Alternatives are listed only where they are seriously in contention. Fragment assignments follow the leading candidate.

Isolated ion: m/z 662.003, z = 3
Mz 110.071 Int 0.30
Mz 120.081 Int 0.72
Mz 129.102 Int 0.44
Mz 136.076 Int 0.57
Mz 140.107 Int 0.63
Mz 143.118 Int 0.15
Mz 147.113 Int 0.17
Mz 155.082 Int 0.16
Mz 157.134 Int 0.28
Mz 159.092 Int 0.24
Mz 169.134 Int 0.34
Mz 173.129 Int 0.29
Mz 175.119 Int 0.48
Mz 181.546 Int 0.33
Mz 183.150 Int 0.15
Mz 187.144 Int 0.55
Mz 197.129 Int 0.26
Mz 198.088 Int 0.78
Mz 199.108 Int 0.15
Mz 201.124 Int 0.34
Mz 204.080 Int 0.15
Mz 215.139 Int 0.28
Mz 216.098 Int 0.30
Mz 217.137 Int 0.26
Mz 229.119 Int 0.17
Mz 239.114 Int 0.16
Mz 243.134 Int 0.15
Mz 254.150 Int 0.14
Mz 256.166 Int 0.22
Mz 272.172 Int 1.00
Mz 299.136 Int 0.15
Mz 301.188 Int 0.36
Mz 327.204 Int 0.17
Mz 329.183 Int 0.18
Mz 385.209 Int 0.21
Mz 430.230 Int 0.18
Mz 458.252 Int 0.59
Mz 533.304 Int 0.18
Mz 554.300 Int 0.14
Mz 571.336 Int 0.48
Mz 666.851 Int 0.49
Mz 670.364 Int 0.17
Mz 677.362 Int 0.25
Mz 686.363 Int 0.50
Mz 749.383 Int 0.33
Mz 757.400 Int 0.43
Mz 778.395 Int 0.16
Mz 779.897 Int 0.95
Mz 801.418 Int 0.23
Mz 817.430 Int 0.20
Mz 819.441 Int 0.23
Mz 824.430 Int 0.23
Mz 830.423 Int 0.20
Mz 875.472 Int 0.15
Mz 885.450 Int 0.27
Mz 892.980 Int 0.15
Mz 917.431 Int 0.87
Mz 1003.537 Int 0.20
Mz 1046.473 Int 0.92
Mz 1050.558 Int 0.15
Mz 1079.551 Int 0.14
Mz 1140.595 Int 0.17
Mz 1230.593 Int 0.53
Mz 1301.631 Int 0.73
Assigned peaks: 175.119 y1 | 272.172 y2 | 458.252 y3 | 571.336 y4 | 686.363 y5 | 757.400 y6 | 917.431 y7 | 1046.473 y8 | 1230.593 y9 | 1301.631 y10 | 749.383 y12²⁺ | 216.098 b3 | 329.183 b4 | 430.230 b5 | 198.088 b3-H2O | 1050.558 b11-NH3 | 301.188 a4 | 155.082 GP internal | 169.134 PV-CO internal | 187.144 IT-CO internal | 197.129 PV internal | 201.124 DL-CO internal | 215.139 IT internal | 229.119 DL internal | 254.150 GPV internal | 256.166 AK(+56.03) internal | 385.209 AK(+56.03)E internal | 159.092 immonium W
Leading candidate: GSAITGPVAK(+56.03)EC(+57.02)ADLWPR
Certainty: good
Chemical formula: C87H138N24O27S
Backbone bonds with an ion: 14 of 17
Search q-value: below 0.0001
Source protein: Large ribosomal subunit protein uL14 (RPL23, P62829)
Taxon: Homo sapiens
Order not fixed by the main ion series: G1-A3, P7-V8

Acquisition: Species listed for the study: Escherichia coli and Homo sapiens. Digestion of the proteins employed trypsin. The peptide ions were fragmented by HCD; the mass spectrometer was Orbitrap Eclipse.